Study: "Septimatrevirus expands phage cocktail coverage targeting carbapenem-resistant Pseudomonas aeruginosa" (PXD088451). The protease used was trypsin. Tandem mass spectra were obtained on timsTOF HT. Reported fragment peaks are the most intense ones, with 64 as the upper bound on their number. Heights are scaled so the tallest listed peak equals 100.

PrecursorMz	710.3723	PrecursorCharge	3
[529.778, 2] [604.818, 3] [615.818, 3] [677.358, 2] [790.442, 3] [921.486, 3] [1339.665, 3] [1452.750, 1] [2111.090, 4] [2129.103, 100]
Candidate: GFNRPLVDTAHMLQSISSR
P(correct): 0.90
Mods: none
Elemental formula: C91H149N29O28S
Calculated monoisotopic mass: 2128.0848 Da
Mass error: +4.8 ppm
Source protein: Phage protein (A0A6M4B773)
Residues: 173-191
Measured neutral mass: 2128.095 Da
Peak identities: p (2129.103); y11++ (615.818); b12 (1339.665); y7 (790.442); y8 (921.486); b11++ (604.818); y9++ (529.778); y6 (677.358); b13 (1452.750)